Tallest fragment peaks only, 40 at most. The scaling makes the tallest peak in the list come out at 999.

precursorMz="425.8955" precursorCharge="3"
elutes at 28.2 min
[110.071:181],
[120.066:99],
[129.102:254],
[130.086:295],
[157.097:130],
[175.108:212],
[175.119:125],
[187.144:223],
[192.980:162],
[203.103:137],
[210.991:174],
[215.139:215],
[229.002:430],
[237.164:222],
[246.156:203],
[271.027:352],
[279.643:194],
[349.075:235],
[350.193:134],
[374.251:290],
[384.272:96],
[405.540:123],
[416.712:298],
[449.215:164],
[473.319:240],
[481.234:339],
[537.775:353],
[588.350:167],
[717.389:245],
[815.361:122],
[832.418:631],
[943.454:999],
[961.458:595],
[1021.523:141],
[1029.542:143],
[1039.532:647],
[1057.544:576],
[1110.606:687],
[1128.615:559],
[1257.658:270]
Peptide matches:
1) REYHTEKLVT | high
PTMs: none; Chemical formula: C56H90N16O18; Precursor mass error: +2.2 ppm; Matched intensity: 16%; Cleavages seen: 3 of 9; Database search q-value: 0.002
Peaks accounted for: 120.066 -> y1; 449.215 -> b3; 1057.544 -> b8; 1039.532 -> b8-H2O; 1029.542 -> a8; 110.071 -> imm. H
Probable co-eluting peptide: TTIEDEDVKAR/3 at m/z 426.22, with 175.119 -> y1; 203.103 -> b2; 246.156 -> y2; 374.251 -> y3; 473.319 -> y4; 588.350 -> y5; 717.389 -> y6; 832.418 -> y7; 961.458 -> y8

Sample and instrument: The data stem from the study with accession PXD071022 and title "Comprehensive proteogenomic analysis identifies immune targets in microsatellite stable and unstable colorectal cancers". Taxonomy: Homo sapiens. Experimental condition: material: primary tumor tissue (colon); clinical group: colorectal adenocarcinoma; extract: HLA class I peptides (W6/32 immunoprecipitation). Prep note: protease digestion skipped. MS/MS acquired on Orbitrap Ascend.